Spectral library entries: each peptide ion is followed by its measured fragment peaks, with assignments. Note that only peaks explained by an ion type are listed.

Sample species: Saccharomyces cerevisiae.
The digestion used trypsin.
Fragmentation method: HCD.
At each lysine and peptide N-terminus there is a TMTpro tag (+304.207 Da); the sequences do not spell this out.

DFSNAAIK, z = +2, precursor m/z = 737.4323
305.214 -- 132 "tag ion"
420.241 -- 611 "b1"
451.320 -- 792 "y1"
539.315 -- 70 "a2"
564.404 -- 300 "y2"
567.310 -- 160 "b2"
635.441 -- 308 "y3"
654.341 -- 115 "b3"
706.478 -- 225 "y4"
728.422 -- 76 "precursor-H2O²⁺"
728.914 -- 61 "precursor-NH3²⁺"
740.389 -- 75 "a4"
768.384 -- 390 "b4"
811.425 -- 123 "a5"
820.520 -- 172 "y5"
839.421 -- 637 "b5"
882.466 -- 113 "a6"
907.554 -- 175 "y6"
910.458 -- 1000 "b6"
995.547 -- 110 "a7"
1023.542 -- 533 "b7"
1054.621 -- 234 "y7"
Assignment confidence: 0.99

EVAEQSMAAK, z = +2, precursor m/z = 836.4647
434.256 -- 970 "b1"
451.320 -- 1000 "y1"
522.357 -- 797 "y2"
604.361 -- 439 "b3"
733.405 -- 723 "b4"
948.496 -- 611 "b6"
1079.533 -- 436 "b7"
1150.572 -- 586 "b8"
1221.607 -- 394 "b9"
Assignment confidence: 0.99

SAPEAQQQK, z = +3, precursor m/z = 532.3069
199.107 -- 50 "internal PE-CO"
200.103 -- 111 "internal AQ"
226.163 -- 12 "y1²⁺"
227.102 -- 117 "internal PE"
257.124 -- 54 "internal QQ"
281.680 -- 65 "y2-NH3²⁺"
290.193 -- 20 "y2²⁺"
298.139 -- 40 "internal APE"
305.214 -- 80 "tag ion"
328.161 -- 24 "internal AQQ"
392.246 -- 193 "b1"
426.198 -- 29 "internal PEAQ"
435.288 -- 70 "a2"
445.273 -- 68 "b2-H2O"
451.320 -- 683 "y1"
463.283 -- 1000 "b2"
560.336 -- 28 "b3"
561.367 -- 53 "y2-H2O"
562.352 -- 238 "y2-NH3"
579.378 -- 399 "y2"
661.384 -- 143 "a4"
671.369 -- 13 "b4-H2O"
689.378 -- 974 "b4"
689.422 -- 46 "y3-H2O"
690.410 -- 156 "y3-NH3"
707.436 -- 173 "y3"
732.420 -- 84 "a5"
742.405 -- 37 "b5-H2O"
760.415 -- 364 "b5"
818.469 -- 81 "y4-NH3"
835.495 -- 21 "y4"
860.478 -- 43 "a6"
870.461 -- 15 "b6-H2O"
888.473 -- 169 "b6"
1016.532 -- 22 "b7"
Assignment confidence: 0.99

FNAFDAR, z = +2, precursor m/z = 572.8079
120.081 -- 52 "imm. F"
158.092 -- 53 "y1-NH3"
175.119 -- 158 "y1"
229.130 -- 65 "y2-NH3"
246.156 -- 1000 "y2"
263.103 -- 16 "internal FD"
305.215 -- 38 "tag ion"
333.156 -- 12 "internal NAF"
334.140 -- 11 "internal AFD"
344.157 -- 28 "y3-NH3"
361.184 -- 19 "y3"
424.288 -- 29 "a1"
448.183 -- 11 "internal NAFD"
452.283 -- 57 "b1"
491.225 -- 12 "y4-NH3"
566.326 -- 86 "b2"
579.289 -- 19 "y5"
609.369 -- 30 "a3"
637.363 -- 114 "b3"
676.305 -- 28 "y6-NH3"
693.331 -- 30 "y6"
756.437 -- 15 "a4"
784.431 -- 38 "b4"
882.432 -- 21 "b5-NH3"
899.458 -- 257 "b5"
Assignment confidence: 0.99

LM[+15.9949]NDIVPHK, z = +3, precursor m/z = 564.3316
110.071 -- 69 "imm. H"
202.082 -- 29 "internal ND-CO"
207.124 -- 72 "internal PH-CO"
230.077 -- 93 "internal ND"
235.118 -- 226 "internal PH"
262.085 -- 22 "internal M[+15.9949]N"
294.693 -- 713 "y2²⁺"
305.214 -- 136 "tag ion"
343.219 -- 691 "y3²⁺"
377.112 -- 42 "internal M[+15.9949]ND"
390.304 -- 57 "a1"
392.753 -- 36 "y4²⁺"
418.299 -- 368 "b1"
451.320 -- 893 "y1"
501.335 -- 46 "b2-CH4SO"
542.999 -- 53 "precursor-CH4SO³⁺"
570.365 -- 19 "y2-H2O"
588.379 -- 382 "y2"
615.379 -- 43 "b3-CH4SO"
667.420 -- 32 "y3-H2O"
679.376 -- 72 "b3"
685.432 -- 1000 "y3"
730.406 -- 543 "b4-CH4SO"
784.500 -- 58 "y4"
794.403 -- 872 "b4"
843.489 -- 292 "b5-CH4SO"
879.493 -- 73 "a5"
907.487 -- 361 "b5"
942.557 -- 175 "b6-CH4SO"
978.561 -- 26 "a6"
1006.556 -- 145 "b6"
Assignment confidence: 0.99

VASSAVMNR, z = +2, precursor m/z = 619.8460
112.087 -- 46 "imm. R-NH3"
158.092 -- 106 "y1-NH3"
175.119 -- 666 "y1"
272.135 -- 337 "y2-NH3"
289.162 -- 116 "y2"
305.214 -- 196 "tag ion"
317.145 -- 61 "internal ASSA"
345.177 -- 40 "internal SSAV"
376.288 -- 302 "a1"
403.176 -- 231 "y3-NH3"
404.283 -- 564 "b1"
420.202 -- 106 "y3"
475.320 -- 174 "b2"
502.244 -- 46 "y4-NH3"
519.271 -- 77 "y4"
562.352 -- 113 "b3"
590.308 -- 102 "y5"
610.841 -- 209 "precursor-H2O²⁺"
611.333 -- 193 "precursor-NH3²⁺"
631.373 -- 139 "b4-H2O"
649.384 -- 272 "b4"
677.339 -- 141 "y6"
692.426 -- 109 "a5"
702.410 -- 138 "b5-H2O"
720.421 -- 873 "b5"
764.371 -- 305 "y7"
791.495 -- 68 "a6"
818.382 -- 62 "y8-NH3"
819.489 -- 742 "b6"
835.408 -- 1000 "y8"
950.528 -- 207 "b7"
Assignment confidence: 0.99